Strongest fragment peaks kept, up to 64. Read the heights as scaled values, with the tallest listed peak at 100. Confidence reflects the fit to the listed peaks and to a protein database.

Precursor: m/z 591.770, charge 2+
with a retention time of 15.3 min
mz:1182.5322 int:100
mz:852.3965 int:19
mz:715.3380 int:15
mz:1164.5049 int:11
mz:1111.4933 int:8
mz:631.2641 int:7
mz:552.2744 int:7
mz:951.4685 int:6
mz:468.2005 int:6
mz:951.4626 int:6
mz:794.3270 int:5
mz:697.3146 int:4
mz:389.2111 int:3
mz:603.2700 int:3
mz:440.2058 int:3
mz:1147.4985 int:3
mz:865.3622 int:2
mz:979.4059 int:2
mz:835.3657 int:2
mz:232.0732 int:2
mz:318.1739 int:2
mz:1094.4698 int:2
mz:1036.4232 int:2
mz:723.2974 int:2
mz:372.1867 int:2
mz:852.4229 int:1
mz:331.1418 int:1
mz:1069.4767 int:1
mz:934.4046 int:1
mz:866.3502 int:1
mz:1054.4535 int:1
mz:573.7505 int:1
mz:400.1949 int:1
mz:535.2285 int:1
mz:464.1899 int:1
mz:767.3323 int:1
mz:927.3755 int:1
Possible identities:
1) AC[Carbamidomethyl]VHYYANGK, confident
Elemental formula: C52H75N15O15S
Theoretical neutral mass: 1181.5288 Da
Share of listed intensity explained: 85%
Protein match: Pyruvate, phosphate dikinase (CCNA_01538, A0A0H3C7L8)
Position in protein: 57-66
Termini: one end was not made by the enzyme
Annotation: 318.1739 y(3)+, 389.2111 y(4)+, 552.2744 y(5)+, 715.3380 y(6)+, 852.3965 y(7)+, 951.4685 y(8)+, 1111.4933 y(9)+, 232.0732 b(2)+, 331.1418 b(3)+, 468.2005 b(4)+, 631.2641 b(5)+, 794.3270 b(6)+, 865.3622 b(7)+, 979.4059 b(8)+, 1036.4232 b(9)+, 372.1867 y(4)-NH3+, 835.3657 y(7)-NH3+, 1094.4698 y(9)-NH3+, 440.2058 a(4)+, 603.2700 a(5)+, 1182.5322 parent+, 400.1949 internal VHY, 464.1899 internal HYY, 535.2285 internal HYYA

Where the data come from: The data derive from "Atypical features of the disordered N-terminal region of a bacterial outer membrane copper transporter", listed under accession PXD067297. The sample under study is from Caulobacter vibrioides NA1000. Experimental condition: strain: NA1000; medium: PYE. The protease used was trypsin. These spectra were measured on timsTOF Pro.